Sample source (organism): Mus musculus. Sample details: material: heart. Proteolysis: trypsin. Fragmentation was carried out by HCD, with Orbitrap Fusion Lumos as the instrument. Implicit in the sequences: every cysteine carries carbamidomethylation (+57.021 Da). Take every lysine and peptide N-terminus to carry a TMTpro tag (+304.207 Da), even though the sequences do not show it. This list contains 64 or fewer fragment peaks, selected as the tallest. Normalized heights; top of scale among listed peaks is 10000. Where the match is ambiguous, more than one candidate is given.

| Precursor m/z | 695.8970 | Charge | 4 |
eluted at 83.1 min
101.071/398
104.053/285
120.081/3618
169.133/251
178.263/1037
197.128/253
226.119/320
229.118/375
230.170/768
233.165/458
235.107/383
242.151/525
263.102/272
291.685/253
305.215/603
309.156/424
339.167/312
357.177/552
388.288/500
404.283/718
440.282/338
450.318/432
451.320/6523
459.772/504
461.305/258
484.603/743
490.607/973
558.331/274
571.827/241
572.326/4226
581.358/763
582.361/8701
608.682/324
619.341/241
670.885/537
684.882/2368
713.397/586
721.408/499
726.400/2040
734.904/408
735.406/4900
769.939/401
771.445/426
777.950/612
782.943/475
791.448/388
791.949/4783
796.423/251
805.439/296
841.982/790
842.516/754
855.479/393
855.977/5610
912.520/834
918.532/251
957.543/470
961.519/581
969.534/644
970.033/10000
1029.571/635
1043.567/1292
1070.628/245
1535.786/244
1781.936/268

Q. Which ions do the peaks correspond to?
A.
- 970.033: b14 2+
- 582.361: y2
- 451.320: y1
- 855.977: b12 2+
- 735.406: b10 2+
- 791.949: b11 2+
- 572.326: b7 2+
- 120.081: immonium F
- 684.882: b9 2+
- 726.400: b10-H2O 2+
- 1043.567: b15 2+
- 912.520: b13 2+
- 842.516: y4
- 404.283: b1
- 305.215: whole tag
- 961.519: b14-NH3 2+
- 357.177: QLD internal
- 242.151: LQ internal
- 459.772: b5 2+
- 782.943: b11-H2O 2+
- 957.543: y5
- 101.071: immonium Q
- 235.107: DF-CO internal
- 229.118: LD internal
- 226.119: PQ internal
- 104.053: immonium M
- 263.102: DF internal
- 291.685: y2 2+
- 918.532: b5
- 1070.628: y6

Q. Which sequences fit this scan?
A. VQTERPQPQTLQLDFLMK
Confidence: 0.99

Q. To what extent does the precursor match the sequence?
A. The calculated m/z equals 695.8961; accordingly, the error equals +1.3 ppm.

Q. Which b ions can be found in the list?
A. b1, b5, b7, b9, b10, b11, b12, b13, b14 and b15.

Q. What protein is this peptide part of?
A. Dynactin subunit 6 (Dctn6, Q9WUB4), residues 152 to 169.